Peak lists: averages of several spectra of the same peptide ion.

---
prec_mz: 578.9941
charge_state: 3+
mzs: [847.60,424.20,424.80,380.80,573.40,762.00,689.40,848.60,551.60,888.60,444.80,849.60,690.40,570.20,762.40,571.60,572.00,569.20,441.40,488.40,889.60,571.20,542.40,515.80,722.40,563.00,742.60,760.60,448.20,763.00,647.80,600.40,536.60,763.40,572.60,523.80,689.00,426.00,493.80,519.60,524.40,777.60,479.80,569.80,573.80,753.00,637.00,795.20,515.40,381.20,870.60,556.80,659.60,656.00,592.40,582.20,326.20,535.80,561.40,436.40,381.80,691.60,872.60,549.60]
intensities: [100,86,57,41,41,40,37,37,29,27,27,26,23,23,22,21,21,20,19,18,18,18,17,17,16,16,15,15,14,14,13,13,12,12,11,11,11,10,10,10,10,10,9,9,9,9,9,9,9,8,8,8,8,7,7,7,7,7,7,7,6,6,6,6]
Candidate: LVLDTFAQPLTELFK, 99%
PTMs: none
Chemical formula: C83H131N17O23
Cleavages seen: 9 of 14
From protein: Exportin-2 (cse1l, Q7SZC2)
Residues: 175-189
Organism: Danio rerio
Residues whose order the peaks leave open: L1-V2, P9-T11, E12-F14
Fragment annotation:
- 847.60: y7
- 424.20: y7^2
- 380.80: b7^2
- 573.40: precursor-18^3
- 762.00: y13^2
- 689.40: b6
- 848.60: y7 iso1
- 888.60: b8
- 444.80: b8^2
- 441.40: b4
- 488.40: y8^2
- 889.60: b8 iso1
- 542.40: b5
- 760.60: b7
- 600.40: b11^2
- 523.80: y9^2
- 795.20: b14^2
- 870.60: b8-18
- 656.00: b12-18^2
- 326.20: b3

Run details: The sample derives from Danio rerio. Note that fragmentation was by CID. Low-resolution MS/MS; allow 0.5 m/z on fragment masses.